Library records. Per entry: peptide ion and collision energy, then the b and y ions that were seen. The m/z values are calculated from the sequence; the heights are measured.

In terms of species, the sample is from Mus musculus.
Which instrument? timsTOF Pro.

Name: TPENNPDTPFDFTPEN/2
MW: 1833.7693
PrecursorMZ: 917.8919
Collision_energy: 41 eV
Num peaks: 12
328.150 204 b3
359.156 999 y3
442.193 245 b4
460.204 112 y4
556.236 550 b5
607.272 775 y5
722.299 550 y6
768.316 357 b7
869.364 459 b8
869.368 530 y7
966.416 398 b9
966.420 92 y8

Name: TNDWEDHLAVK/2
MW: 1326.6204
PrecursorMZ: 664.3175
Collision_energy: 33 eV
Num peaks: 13
317.218 320 y3
331.125 711 b3
430.302 801 y4
517.204 267 b4
567.361 999 y5
646.247 310 b5
682.388 748 y6
761.274 171 b6
811.431 855 y7
898.333 599 b7
997.510 609 y8
1011.417 118 b8
1082.454 657 b9

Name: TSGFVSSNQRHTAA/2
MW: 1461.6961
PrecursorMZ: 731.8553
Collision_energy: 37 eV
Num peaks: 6
393.177 999 b4
399.199 432 y4
492.245 728 b5
797.401 777 y7
884.433 148 y8
971.465 542 y9

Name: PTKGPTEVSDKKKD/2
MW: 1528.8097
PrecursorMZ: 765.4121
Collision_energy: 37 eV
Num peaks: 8
327.203 699 b3
518.330 728 y4
582.325 157 b6
633.357 885 y5
711.367 842 b7
810.436 999 b8
1012.495 285 b10
1049.547 657 y9

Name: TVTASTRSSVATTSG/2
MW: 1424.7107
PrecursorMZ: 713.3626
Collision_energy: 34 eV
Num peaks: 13
302.171 367 b3
365.167 877 y4
436.204 398 y5
460.240 418 b5
535.272 999 y6
709.336 479 y8
717.389 387 b7
804.421 418 b8
891.453 591 b9
966.485 408 y10
990.521 540 b10
1053.517 489 y11
1061.559 408 b11

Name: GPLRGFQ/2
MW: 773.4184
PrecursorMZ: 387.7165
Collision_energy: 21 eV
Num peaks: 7
351.166 204 y3
424.267 404 b4
481.288 395 b5
507.267 287 y4
620.352 999 y5
628.357 313 b6
717.404 278 y6